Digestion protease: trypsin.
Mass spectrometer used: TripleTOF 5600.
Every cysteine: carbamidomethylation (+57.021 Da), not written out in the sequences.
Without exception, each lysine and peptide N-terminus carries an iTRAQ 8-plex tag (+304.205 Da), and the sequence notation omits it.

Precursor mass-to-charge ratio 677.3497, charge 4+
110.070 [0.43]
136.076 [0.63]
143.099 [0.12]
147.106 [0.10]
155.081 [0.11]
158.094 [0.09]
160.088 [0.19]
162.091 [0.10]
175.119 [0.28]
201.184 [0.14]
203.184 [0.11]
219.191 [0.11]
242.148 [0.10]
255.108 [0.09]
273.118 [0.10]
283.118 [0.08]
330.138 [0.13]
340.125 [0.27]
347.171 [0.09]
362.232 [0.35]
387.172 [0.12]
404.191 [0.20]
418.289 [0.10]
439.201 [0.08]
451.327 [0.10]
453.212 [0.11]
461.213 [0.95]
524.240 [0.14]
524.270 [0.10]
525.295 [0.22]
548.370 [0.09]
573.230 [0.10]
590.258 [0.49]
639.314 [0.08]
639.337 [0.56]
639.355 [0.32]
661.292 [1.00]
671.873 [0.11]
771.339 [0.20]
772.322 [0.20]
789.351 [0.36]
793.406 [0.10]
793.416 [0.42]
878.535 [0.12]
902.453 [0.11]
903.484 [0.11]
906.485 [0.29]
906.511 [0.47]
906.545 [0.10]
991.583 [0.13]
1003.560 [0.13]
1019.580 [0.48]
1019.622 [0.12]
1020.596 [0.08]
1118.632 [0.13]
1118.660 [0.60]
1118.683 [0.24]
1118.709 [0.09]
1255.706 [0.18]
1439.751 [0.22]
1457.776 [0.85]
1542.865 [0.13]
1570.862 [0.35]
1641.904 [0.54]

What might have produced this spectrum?
* GYNPGLLVHSDLAYLQAEGGGDR (99%)

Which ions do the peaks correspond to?
110.070 [imm H] | 136.076 [imm Y] | 155.081 [int. PG] | 158.094 [y1-NH3] | 175.119 [y1] | 273.118 [y2-NH3] | 330.138 [y3-NH3] | 340.125 [int. HSD] | 347.171 [y3] | 362.232 [b1] | 404.191 [y4] | 453.212 [int. HSDL] | 461.213 [y5] | 524.240 [y10-H2O++] | 525.295 [b2] | 573.230 [y6-NH3] | 590.258 [y6] | 639.337 [b3] | 661.292 [y7] | 671.873 [b10++] | 771.339 [y8-H2O] | 772.322 [y8-NH3] | 789.351 [y8] | 793.416 [b5] | 906.511 [b6] | 1019.580 [b7] | 1118.660 [b8] | 1255.706 [b9] | 1439.751 [b11-H2O] | 1457.776 [b11] | 1542.865 [a12] | 1570.862 [b12] | 1641.904 [b13]

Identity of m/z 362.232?
The ion b1 accounts for m/z 362.232: the first residue (G), charge 1+.

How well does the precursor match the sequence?
From the calculated m/z, 677.3502, an error of -0.7 ppm follows.

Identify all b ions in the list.
b1, b2, b3, b5, b6, b7, b8, b9, b10, b11, b12 and b13.